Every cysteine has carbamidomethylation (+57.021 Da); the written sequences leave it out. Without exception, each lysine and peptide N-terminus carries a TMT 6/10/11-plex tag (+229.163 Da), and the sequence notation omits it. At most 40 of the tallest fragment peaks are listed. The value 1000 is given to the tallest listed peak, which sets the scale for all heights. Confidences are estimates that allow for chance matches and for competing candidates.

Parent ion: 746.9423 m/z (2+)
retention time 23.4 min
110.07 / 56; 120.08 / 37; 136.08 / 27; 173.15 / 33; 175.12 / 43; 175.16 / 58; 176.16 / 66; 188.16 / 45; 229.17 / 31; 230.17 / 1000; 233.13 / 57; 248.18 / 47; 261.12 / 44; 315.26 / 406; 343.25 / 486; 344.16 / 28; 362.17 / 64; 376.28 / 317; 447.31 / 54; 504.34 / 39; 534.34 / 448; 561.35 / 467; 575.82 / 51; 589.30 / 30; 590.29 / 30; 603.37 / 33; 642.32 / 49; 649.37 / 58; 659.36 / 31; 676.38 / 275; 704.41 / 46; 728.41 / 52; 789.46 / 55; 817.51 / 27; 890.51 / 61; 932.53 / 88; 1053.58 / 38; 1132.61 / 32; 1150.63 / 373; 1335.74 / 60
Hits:
1. IPYTIN(+0.98)GQK (0.99)
Formula: C63[13C]8H115N13[15N]2O19 | Precursor mass error: -0.2 ppm | Matched intensity: 77% | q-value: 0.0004 | Order not fixed by the main ion series: none
Annotation: y1 +K at 376.28; y2 +Q at 504.34; y3 +G at 561.35; y4 +N(+0.98) at 676.38; y5 +I at 789.46; y6 +T at 890.51; y7 +Y at 1053.58; y8 +P at 1150.63; y8²⁺ at 575.82; b1 +I at 343.25; b3 +PY at 603.37; b4 +T at 704.41; b5 +I at 817.51; b6 +N(+0.98) at 932.53; y4-NH3 at 659.36; y8-H2O at 1132.61; a1 at 315.26; internal PY-CO at 233.13; internal PY at 261.12; internal PYT-H2O at 344.16; internal PYT at 362.17; immonium Y at 136.08; intact tag at 230.17

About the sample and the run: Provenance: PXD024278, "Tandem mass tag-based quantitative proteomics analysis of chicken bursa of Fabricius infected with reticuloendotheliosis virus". Organism: Gallus gallus. The protease here was trypsin. Setup: Q Exactive Plus, HCD.